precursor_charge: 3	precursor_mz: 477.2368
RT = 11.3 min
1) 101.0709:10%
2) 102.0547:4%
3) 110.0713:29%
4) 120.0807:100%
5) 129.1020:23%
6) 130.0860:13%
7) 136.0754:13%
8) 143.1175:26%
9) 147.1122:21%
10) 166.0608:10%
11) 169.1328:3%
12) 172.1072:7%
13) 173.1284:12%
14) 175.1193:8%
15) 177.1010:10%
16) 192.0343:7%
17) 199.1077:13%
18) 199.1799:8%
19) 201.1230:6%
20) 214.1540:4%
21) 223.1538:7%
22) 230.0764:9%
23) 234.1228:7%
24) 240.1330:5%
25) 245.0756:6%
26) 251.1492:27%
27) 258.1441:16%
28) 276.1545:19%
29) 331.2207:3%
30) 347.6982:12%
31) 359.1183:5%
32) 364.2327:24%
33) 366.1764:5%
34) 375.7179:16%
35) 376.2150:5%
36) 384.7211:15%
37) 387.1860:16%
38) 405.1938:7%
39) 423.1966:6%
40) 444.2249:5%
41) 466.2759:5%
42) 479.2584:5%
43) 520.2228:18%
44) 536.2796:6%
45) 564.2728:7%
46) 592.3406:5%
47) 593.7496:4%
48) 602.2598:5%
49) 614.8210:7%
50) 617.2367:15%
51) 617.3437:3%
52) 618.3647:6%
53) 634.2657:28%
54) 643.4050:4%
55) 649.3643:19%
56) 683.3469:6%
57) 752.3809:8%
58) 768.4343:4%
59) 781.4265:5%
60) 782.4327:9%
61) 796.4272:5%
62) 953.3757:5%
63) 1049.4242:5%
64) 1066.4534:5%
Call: IIHLN(+0.98)GFNDEEK - very strong
Modified residues: deamidation on N5
Elemental formula: C63H96N16O22
Monoisotopic mass: 1428.6885 Da
Share of listed intensity explained: 64%
Cleavages seen: 10 of 11
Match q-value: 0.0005
Species: Dictyostelium discoideum
Observed mass: 1428.689 Da
Order not fixed by the main ion series: none
Peak labels:
1) 101.0709:10% ?
2) 102.0547:4% imm E
3) 110.0713:29% imm H
4) 120.0807:100% imm F
5) 129.1020:23% y1-H2O
6) 130.0860:13% y1-NH3
7) 136.0754:13% ?
8) 143.1175:26% ?
9) 147.1122:21% y1
10) 166.0608:10% ?
11) 169.1328:3% ?
12) 172.1072:7% ?
13) 173.1284:12% ?
14) 175.1193:8% ?
15) 177.1010:10% ?
16) 192.0343:7% ?
17) 199.1077:13% ?
18) 199.1799:8% a2
19) 201.1230:6% ?
20) 214.1540:4% ?
21) 223.1538:7% IH-CO internal
22) 230.0764:9% ND internal
23) 234.1228:7% ?
24) 240.1330:5% ?
25) 245.0756:6% DE internal
26) 251.1492:27% IH internal
27) 258.1441:16% y2-H2O
28) 276.1545:19% y2
29) 331.2207:3% ?
30) 347.6982:12% ?
31) 359.1183:5% NDE internal
32) 364.2327:24% b3
33) 366.1764:5% HLN(+0.98) internal
34) 375.7179:16% ?
35) 376.2150:5% ?
36) 384.7211:15% ?
37) 387.1860:16% y3-H2O
38) 405.1938:7% y3
39) 423.1966:6% HLN(+0.98)G internal
40) 444.2249:5% ?
41) 466.2759:5% ?
42) 479.2584:5% IHLN(+0.98) internal
43) 520.2228:18% y4
44) 536.2796:6% ?
45) 564.2728:7% ?
46) 592.3406:5% b5
47) 593.7496:4% y10-NH3²⁺
48) 602.2598:5% y10²⁺
49) 614.8210:7% ?
50) 617.2367:15% y5-NH3
51) 617.3437:3% ?
52) 618.3647:6% ?
53) 634.2657:28% y5
54) 643.4050:4% ?
55) 649.3643:19% b6
56) 683.3469:6% ?
57) 752.3809:8% ?
58) 768.4343:4% a7
59) 781.4265:5% ?
60) 782.4327:9% ?
61) 796.4272:5% b7
62) 953.3757:5% y8
63) 1049.4242:5% y9-NH3
64) 1066.4534:5% y9

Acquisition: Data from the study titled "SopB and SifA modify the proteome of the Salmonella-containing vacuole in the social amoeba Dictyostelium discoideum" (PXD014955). Organisms in this study: Dictyostelium discoideum and Salmonella enterica subsp. enterica serovar Typhimurium str. 14028S. Conditions of this sample: fraction: gel slice 7. Proteolytic enzyme: trypsin. The fragmentation method was HCD, and the measurements were made on Q Exactive.